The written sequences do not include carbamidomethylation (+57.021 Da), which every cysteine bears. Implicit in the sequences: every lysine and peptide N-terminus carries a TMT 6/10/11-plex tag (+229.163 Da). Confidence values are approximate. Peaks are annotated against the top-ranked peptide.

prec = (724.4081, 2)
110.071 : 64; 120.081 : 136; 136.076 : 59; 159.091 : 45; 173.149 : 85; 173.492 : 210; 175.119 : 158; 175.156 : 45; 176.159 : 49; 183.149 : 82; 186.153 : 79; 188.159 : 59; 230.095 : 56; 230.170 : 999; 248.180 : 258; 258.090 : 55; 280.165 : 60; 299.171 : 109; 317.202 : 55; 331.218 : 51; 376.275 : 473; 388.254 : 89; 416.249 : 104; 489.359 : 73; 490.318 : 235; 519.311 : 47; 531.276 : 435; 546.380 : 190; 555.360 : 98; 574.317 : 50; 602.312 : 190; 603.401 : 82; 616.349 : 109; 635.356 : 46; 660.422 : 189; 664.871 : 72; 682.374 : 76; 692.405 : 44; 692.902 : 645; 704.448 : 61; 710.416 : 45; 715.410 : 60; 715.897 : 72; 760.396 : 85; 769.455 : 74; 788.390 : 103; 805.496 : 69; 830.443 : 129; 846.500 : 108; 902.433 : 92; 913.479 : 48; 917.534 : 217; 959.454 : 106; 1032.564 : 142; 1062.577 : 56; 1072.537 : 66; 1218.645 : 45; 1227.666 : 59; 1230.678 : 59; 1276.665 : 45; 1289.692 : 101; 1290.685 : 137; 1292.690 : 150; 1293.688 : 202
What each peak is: 376.275 y(1) +K, 489.359 y(2) +L, 546.380 y(3) +G, 660.422 y(4) +N, 846.500 y(5) +W, 917.534 y(6) +A, 1032.564 y(7) +D, 416.249 b(1) +W, 531.276 b(2) +D, 602.312 b(3) +A, 788.390 b(4) +W, 902.433 b(5) +N, 959.454 b(6) +G, 1072.537 b(7) +L, 388.254 a(1), 574.317 a(3), 760.396 a(4), 715.897 parent-NH3++, 159.091 imm. W, 230.170 whole tag
Top hit: WDAWNGLK, confident, 99%
Theoretical neutral mass: 1446.8025 Da
Error: -0.6 ppm
Explained intensity: 46%
Measured neutral mass: 1446.802 Da
Order not fixed by the main ion series: none

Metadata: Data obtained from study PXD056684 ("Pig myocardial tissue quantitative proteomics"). Material from Sus scrofa domesticus was analysed. Experimental condition: strain: Large White; material: myocardial tissue. The protease used was trypsin. Fragmentation was carried out by HCD, with Orbitrap Fusion as the instrument.